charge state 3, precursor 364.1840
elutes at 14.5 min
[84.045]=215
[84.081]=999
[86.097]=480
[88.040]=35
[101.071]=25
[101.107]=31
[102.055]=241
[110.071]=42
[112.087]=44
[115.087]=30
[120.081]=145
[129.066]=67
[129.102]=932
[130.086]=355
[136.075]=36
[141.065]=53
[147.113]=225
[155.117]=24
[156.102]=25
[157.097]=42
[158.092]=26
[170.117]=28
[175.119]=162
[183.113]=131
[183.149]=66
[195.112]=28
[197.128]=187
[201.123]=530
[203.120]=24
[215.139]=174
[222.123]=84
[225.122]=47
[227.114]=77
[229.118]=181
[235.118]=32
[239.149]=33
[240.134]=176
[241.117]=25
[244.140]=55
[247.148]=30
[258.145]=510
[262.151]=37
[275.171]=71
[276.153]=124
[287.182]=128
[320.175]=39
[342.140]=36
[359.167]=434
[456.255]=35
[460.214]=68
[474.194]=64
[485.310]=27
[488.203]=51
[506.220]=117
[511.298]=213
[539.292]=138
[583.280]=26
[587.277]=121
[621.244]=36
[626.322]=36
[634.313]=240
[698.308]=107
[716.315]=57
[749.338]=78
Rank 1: VELDSRDEK
How sure: 98%
Mods: none | Precursor mass error: -0.0 ppm | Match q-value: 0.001 | From protein: Threonine--tRNA ligase (thrS, A0A0B6AR13) | Location: 580-588 | Species: Priestia megaterium | Neutral mass: 1089.530 Da
Peak identities: 84.045 -> immonium E-H2O, 84.081 -> immonium K-NH3, 86.097 -> immonium L/I, 88.040 -> immonium D, 101.107 -> immonium K, 102.055 -> immonium E, 112.087 -> immonium R-NH3, 129.102 -> y1-H2O, 130.086 -> y1-NH3, 147.113 -> y1, 201.123 -> a2, 229.118 -> b2, 258.145 -> y2-H2O, 276.153 -> y2, 359.167 -> internal DSR, 474.194 -> internal DSRD, 634.313 -> y5, 749.338 -> y6

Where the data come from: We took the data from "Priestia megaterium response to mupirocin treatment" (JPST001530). The origin of the sample is Priestia megaterium NBRC 15308 = ATCC 14581. Sample details: strain: NBRC 15308 (ATCC 14581). Protease used: trypsin. The instrument was Q Exactive.